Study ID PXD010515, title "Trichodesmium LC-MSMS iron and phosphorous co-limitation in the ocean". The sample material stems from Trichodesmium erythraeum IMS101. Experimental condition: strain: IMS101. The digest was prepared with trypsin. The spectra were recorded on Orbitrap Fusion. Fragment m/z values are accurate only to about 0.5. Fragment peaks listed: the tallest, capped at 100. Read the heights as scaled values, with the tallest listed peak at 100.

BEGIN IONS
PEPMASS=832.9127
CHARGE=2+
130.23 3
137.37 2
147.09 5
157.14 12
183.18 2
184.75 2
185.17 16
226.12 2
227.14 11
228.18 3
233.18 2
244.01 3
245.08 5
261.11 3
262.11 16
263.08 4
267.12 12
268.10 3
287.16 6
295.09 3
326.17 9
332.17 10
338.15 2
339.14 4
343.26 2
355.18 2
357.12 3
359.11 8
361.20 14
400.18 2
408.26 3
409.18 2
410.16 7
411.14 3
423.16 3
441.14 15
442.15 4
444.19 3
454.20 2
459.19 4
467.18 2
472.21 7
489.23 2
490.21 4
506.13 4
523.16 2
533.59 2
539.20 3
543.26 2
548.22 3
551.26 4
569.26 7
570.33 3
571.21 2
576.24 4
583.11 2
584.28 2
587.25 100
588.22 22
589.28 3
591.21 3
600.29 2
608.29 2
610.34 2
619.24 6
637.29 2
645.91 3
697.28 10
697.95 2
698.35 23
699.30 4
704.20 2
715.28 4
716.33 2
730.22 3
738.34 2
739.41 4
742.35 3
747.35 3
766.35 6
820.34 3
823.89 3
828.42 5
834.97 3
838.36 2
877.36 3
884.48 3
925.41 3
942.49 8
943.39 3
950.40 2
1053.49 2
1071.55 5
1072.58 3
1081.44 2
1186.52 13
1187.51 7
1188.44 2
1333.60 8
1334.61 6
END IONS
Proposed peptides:
#1 ALFFDENLQPEVDK (0.99)
Formula: C76H113N17O25; Matched intensity: 58%; Cleavages seen: 12 of 13; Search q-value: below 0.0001; Species: Trichodesmium erythraeum
Marked peaks:
* 147.09 = y1
* 157.14 = a2
* 185.17 = b2
* 245.08 = y2-17
* 262.11 = y2
* 332.17 = b3
* 343.26 = y3-18
* 361.20 = y3
* 490.21 = y4
* 569.26 = y5-18
* 576.24 = b5-18
* 587.25 = y5
* 588.22 = y5 13C
* 697.28 = y6-18
* 698.35 = y6-17
* 699.30 = y6-17 13C
* 715.28 = y6
* 716.33 = y6 13C
* 820.34 = b7-17
* 828.42 = y7
* 925.41 = y8-17
* 942.49 = y8
* 943.39 = y8 13C
* 950.40 = b8
* 1053.49 = y9-18
* 1071.55 = y9
* 1072.58 = y9 13C
* 1186.52 = y10
* 1187.51 = y10 13C
* 1333.60 = y11
* 1334.61 = y11 13C